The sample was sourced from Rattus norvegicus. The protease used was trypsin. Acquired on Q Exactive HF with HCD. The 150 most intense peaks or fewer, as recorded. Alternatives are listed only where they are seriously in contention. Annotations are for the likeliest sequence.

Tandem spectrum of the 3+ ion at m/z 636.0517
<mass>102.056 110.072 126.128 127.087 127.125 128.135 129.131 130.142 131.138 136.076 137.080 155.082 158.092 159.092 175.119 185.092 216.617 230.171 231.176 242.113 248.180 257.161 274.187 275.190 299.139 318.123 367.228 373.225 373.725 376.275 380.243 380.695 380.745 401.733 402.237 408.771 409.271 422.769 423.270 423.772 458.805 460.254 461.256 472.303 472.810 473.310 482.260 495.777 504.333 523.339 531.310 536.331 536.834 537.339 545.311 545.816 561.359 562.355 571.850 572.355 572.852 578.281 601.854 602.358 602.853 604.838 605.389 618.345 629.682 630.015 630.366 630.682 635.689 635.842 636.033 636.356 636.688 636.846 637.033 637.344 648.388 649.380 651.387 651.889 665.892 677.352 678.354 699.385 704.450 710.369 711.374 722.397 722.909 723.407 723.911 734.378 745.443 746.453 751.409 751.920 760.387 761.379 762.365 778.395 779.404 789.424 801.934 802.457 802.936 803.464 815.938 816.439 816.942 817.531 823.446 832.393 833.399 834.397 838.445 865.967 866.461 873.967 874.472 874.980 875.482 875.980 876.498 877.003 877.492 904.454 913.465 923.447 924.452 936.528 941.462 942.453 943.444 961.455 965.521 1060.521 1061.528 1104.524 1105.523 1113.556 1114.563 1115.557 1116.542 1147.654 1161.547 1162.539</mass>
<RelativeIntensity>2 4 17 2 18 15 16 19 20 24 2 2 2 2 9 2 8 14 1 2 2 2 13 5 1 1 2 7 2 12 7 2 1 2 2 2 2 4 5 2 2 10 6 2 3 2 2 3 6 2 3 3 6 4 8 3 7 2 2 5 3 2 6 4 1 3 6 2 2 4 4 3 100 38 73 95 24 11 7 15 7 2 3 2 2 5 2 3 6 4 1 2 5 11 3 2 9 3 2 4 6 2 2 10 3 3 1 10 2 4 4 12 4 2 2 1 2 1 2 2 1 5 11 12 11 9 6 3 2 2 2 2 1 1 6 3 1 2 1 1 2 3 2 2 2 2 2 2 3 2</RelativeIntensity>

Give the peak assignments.
* 376.275 = y1+
* 504.333 = y2+
* 605.389 = y3+
* 704.450 = y4+
* 817.531 = y5+
* 409.271 = y5++
* 458.805 = y6++
* 1147.654 = y8+
* 380.243 = b3++
* 460.254 = b4++
* 495.777 = b5++
* 545.311 = b6++
* 601.854 = b7++
* 651.387 = b8++
* 230.171 = tag ion
* 126.128 = reporter ion
* 127.125 = reporter ion
* 128.135 = reporter ion
* 129.131 = reporter ion
* 130.142 = reporter ion
* 131.138 = reporter ion
* 231.176 = tag ion iso1
* 380.745 = b3++ iso1
* 545.816 = b6++ iso1
* 602.358 = b7++ iso1
* 651.889 = b8++ iso1

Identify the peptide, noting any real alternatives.
[TMT6plex]-GK[TMT6plex]DC[Carbamidomethyl]AVIVTQK[TMT6plex]
Confidence: 99%

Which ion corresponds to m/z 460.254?
m/z 460.254, ion b4++, the first 4 residues (GKDC), charge 2+.